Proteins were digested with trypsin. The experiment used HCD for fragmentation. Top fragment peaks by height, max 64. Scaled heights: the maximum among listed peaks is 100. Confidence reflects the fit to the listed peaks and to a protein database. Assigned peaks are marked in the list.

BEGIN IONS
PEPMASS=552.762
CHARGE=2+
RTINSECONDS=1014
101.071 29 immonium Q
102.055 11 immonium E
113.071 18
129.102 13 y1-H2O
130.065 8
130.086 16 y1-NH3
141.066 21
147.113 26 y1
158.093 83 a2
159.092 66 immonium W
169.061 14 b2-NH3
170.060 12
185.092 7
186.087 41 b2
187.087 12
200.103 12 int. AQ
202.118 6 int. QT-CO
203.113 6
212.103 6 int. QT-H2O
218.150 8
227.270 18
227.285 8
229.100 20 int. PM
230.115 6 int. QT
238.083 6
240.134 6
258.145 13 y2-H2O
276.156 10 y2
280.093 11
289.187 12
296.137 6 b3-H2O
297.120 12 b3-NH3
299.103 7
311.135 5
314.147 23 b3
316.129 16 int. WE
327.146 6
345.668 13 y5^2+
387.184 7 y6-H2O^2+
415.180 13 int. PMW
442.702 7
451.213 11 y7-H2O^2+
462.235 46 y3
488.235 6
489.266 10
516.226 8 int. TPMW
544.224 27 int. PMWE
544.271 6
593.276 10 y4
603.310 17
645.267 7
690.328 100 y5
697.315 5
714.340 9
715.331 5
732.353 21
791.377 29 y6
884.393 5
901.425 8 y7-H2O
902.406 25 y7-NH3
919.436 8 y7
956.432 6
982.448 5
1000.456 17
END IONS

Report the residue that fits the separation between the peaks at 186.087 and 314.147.
Gap 128.060: glutamine (Q), residue mass 128.059.

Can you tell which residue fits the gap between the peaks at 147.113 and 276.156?
It works out to 129.043, which fits glutamate (E) (residue mass 129.043).

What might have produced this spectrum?
* NAQTPMWEK (confidence 0.99)